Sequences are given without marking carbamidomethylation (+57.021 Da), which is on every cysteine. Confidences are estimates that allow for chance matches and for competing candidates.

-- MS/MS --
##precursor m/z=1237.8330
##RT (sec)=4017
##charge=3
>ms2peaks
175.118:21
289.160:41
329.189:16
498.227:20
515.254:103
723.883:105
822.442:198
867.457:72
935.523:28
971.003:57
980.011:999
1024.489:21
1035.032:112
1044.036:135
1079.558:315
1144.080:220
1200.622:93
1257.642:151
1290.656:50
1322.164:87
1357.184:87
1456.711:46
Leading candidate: S(ph)AS(ph)S(ph)ES(ph)EAENLEAQPQSTVRPEEIPPIPENR (95%)
PTMs: phosphorylation on S1, phosphorylation on S3, phosphorylation on S4 and phosphorylation on S6; Chemical formula: C141H231N41O68P4; Precursor mass error: -1.5 ppm; Explained intensity: 96%; Cleavages seen: 15 of 30; Organism: Homo sapiens; Precursor neutral mass: 3710.477 Da
Interpreted peaks: 175.118 is y1, 289.160 is y2, 515.254 is y4, 822.442 is y7, 935.523 is y8, 1290.656 is y11, 723.883 is y12++, 867.457 is y15++, 980.011 is y17++, 1044.036 is y18++, 1079.558 is y19++, 1144.080 is y20++, 1200.622 is y21++, 1257.642 is y22++, 1322.164 is y23++, 498.227 is y4-NH3, 971.003 is y17-H2O++, 1035.032 is y18-H2O++, 1456.711 is y26-H3PO4++

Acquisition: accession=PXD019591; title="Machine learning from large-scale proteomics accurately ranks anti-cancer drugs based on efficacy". The biological material was derived from Homo sapiens. Sample details: material: cancer cell line. Protease: trypsin. Data were collected on Q Exactive Plus.